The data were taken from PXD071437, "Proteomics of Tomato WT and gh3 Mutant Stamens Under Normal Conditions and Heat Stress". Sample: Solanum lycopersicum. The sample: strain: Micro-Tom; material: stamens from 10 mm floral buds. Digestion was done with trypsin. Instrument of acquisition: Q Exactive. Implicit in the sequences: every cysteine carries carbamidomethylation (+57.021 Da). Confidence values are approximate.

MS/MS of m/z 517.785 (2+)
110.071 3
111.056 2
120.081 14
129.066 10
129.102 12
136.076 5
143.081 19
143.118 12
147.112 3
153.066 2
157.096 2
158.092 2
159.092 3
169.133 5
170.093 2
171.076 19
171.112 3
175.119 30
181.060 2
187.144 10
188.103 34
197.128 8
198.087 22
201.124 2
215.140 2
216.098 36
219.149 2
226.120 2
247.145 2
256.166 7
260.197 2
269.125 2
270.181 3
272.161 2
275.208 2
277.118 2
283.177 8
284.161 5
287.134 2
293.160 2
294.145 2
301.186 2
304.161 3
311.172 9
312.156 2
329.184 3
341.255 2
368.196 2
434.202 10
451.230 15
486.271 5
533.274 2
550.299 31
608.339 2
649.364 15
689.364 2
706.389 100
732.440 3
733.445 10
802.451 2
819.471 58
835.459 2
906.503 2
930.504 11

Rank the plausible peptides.
NTLGVVFER
How sure: very high

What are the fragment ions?
* 120.081 = Imm-F
* 129.102 = internal GV-CO
* 143.118 = internal LG-CO
* 157.096 = internal GV
* 158.092 = y_1-NH3
* 171.112 = internal LG
* 175.119 = y_1
* 187.144 = internal TL-CO
* 188.103 = a_2
* 197.128 = internal TL-H2O
* 198.087 = b_2-H2O
* 215.140 = internal TL
* 216.098 = b_2
* 219.149 = internal VF-CO
* 247.145 = internal VF
* 256.166 = internal GVV
* 270.181 = internal LGV
* 272.161 = internal TLG
* 277.118 = internal FE
* 287.134 = y_2-NH3
* 301.186 = a_3
* 304.161 = y_2
* 311.172 = b_3-H2O
* 312.156 = b_3-NH3
* 329.184 = b_3
* 368.196 = b_4-H2O
* 434.202 = y_3-NH3
* 451.230 = y_3
* 533.274 = y_4-NH3
* 550.299 = y_4
* 649.364 = y_5
* 689.364 = y_6-NH3
* 706.389 = y_6
* 802.451 = y_7-NH3
* 819.471 = y_7

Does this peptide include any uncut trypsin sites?
No.

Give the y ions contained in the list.
y1, y2, y3, y4, y5, y6 and y7.